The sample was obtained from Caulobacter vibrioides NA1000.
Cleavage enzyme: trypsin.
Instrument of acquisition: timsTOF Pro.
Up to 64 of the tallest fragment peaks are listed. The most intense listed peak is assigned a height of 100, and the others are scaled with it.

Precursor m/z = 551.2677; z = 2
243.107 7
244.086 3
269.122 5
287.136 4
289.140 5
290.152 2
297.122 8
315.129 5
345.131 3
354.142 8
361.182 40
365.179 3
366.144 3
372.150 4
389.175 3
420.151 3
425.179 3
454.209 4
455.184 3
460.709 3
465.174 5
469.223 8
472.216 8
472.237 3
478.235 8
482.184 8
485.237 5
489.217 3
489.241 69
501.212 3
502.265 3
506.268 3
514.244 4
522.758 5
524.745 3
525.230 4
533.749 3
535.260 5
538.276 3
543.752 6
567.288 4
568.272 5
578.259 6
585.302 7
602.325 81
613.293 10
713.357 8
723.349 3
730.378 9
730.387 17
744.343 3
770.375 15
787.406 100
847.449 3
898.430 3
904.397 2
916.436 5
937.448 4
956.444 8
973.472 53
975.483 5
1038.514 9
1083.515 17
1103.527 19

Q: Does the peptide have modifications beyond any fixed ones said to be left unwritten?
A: The answer is no.

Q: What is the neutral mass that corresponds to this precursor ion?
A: From (m/z − 1.00728) × 2 we get 1100.521 Da.

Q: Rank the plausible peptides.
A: GAGEGQLQADR (prob. 0.99)

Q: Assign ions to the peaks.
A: a4 = 287.136, b4-H2O = 297.122, b4 = 315.129, b5-H2O = 354.142, y3 = 361.182, b5 = 372.150, y4-NH3 = 472.216, y9-H2O++ = 478.235, y4 = 489.241, y10-NH3++ = 514.244, y10++ = 522.758, y5-NH3 = 585.302, y5 = 602.325, b7 = 613.293, y6-NH3 = 713.357, b8-H2O = 723.349, y6 = 730.387, y7-NH3 = 770.375, y7 = 787.406, y8-H2O = 898.430, y8 = 916.436, y9-NH3 = 956.444, y9 = 973.472

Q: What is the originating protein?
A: Threonylcarbamoyl-AMP synthase (CCNA_03501, A0A0H3CDG1), residues 9 to 19.

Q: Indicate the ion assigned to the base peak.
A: The peak at m/z 787.406 comes from y7, that is, the last 7 residues (GQLQADR), charge 1+.